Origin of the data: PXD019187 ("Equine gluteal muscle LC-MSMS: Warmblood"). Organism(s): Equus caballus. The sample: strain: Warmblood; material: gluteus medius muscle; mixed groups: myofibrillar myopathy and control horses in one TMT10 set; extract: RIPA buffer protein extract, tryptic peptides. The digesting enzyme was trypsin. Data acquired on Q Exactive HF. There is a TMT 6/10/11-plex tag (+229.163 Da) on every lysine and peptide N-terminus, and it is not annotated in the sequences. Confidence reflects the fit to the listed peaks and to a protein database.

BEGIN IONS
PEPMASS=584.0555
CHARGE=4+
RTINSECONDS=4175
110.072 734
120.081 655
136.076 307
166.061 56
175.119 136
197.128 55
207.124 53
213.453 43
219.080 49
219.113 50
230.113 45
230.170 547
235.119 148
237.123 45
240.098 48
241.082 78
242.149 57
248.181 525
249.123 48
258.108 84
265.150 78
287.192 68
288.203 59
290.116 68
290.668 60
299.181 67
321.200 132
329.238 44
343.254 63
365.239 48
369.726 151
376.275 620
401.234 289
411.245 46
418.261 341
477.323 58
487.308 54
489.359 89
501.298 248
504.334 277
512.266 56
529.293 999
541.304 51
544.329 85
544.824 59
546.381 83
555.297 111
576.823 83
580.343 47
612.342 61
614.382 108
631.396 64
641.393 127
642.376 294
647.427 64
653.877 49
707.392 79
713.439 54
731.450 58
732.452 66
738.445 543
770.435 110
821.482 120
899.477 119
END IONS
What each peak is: y1 376.275, y2 504.334, y3 641.393, y3(2+) 321.200, y4 738.445, y4(2+) 369.726, b1 287.192, b2 401.234, b3 529.293, b4 642.376, b5 770.435, b6 899.477, y2-NH3 487.308, y5-CH4SO 821.482, b3-NH3 512.266, a3 501.298, a4 614.382, int(PH-CO) 207.124, int(AM[+15.9949]) 219.080, int(FA) 219.113, int(QE-CO) 230.113, int(PH) 235.119, int(QE-H2O) 240.098, int(QL) 242.149, int(QE) 258.108, int(AAM[+15.9949]) 290.116, imm(H) 110.072, imm(F) 120.081, intact tag 230.170
Proposed sequence: GNQLQEFAAM[+15.9949]LM[+15.9949]PHQK [99%]
Modifications: oxidation on M10 and oxidation on M12; Elemental formula: C96[13C]8H167N25[15N]2O29S2; Calculated mass: 2332.2074 Da; Precursor error: -6.2 ppm; Explained intensity: 68%; Bond coverage: 10 of 15; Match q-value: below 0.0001; Neutral mass: 2332.193 Da; Order taken from the database: F7-M12